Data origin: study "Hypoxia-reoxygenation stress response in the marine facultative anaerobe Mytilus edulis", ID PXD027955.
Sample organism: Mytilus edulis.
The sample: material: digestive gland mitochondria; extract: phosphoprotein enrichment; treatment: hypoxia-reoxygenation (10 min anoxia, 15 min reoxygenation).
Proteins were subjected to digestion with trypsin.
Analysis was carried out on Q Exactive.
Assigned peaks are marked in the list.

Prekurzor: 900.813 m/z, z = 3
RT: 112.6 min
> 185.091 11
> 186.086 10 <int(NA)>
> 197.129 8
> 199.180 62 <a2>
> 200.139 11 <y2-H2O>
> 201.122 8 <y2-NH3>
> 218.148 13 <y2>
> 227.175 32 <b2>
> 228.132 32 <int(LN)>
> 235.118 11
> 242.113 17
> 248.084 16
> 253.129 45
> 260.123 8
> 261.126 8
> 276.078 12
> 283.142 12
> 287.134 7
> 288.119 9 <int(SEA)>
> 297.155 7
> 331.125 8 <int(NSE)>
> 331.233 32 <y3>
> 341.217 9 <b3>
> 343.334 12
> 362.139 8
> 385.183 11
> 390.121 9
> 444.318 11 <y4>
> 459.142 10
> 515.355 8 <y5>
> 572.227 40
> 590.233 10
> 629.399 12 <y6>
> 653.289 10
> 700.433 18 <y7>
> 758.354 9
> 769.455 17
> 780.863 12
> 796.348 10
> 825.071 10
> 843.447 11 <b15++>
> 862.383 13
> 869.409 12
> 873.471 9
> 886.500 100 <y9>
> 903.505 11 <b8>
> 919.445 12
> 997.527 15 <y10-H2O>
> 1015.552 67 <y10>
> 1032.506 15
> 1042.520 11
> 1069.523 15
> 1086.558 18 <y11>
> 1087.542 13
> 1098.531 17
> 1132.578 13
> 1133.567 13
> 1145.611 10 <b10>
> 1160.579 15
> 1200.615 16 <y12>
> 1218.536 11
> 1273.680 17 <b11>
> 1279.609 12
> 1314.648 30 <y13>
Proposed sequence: ILNSEAFKLEQINNAEGEANAILAK, very high, 99%
Calculated monoisotopic mass: 2699.4130 Da
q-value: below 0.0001
Order not shown by the fragments: S4-K8, L9-E10, G17-E18, A24-K25